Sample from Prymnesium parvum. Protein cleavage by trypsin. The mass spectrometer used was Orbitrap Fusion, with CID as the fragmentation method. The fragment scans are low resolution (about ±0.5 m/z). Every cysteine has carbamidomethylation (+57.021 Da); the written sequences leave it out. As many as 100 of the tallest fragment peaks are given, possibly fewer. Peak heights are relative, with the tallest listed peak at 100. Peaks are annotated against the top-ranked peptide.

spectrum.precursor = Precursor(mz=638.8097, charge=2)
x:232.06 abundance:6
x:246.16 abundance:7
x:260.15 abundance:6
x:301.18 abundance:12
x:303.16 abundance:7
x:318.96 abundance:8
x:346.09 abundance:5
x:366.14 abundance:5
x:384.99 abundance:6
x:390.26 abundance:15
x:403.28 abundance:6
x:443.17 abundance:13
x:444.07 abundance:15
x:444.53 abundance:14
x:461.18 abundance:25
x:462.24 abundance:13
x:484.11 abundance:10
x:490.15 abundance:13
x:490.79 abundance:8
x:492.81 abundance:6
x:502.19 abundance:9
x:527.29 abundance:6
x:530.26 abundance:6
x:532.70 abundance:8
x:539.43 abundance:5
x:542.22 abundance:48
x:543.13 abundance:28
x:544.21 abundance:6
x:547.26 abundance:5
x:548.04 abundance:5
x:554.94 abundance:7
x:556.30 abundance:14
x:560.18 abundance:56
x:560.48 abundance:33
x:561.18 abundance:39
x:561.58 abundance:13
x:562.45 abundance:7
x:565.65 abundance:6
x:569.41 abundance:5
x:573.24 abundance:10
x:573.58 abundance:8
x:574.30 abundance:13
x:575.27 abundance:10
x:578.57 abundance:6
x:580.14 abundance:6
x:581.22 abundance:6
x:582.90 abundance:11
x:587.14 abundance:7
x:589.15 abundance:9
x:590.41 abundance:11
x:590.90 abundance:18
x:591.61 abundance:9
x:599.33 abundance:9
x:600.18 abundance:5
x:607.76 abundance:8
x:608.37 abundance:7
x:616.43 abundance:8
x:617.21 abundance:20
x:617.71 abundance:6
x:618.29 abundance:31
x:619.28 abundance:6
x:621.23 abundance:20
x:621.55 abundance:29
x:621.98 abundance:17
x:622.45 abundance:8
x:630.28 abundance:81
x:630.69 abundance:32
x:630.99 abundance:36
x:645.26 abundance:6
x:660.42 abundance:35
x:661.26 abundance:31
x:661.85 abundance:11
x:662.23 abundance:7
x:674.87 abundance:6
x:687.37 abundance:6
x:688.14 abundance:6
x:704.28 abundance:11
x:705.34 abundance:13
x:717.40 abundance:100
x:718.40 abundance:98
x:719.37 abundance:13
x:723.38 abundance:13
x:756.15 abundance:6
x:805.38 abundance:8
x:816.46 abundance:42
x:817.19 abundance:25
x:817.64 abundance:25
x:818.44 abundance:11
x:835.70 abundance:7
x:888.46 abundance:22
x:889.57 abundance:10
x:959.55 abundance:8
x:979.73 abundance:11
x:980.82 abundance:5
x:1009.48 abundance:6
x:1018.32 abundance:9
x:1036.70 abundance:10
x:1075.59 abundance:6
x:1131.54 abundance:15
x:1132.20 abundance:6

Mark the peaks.
260.15,y2
301.18,b3-H2O
390.26,b4
443.17,b5-H2O
444.53,y9++
461.18,b5
542.22,b6-H2O
556.30,y5-NH3
560.18,b6
573.24,y5
599.33,b7-H2O
617.21,b7
630.28,p-H2O++
630.69,p-NH3++
660.42,y6
704.28,b8
717.40,y7
816.46,y8
888.46,b10
889.57,b10 13C

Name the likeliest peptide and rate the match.
#1 GTCAAVGSPSELK	99%

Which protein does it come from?
ABC transporter domain-containing protein (AB1Y20_007515, A0AB34IVG1), residues 695 to 707 (shared; other genes: 1).

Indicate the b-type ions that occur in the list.
b4, b5, b6, b7, b8 and b10.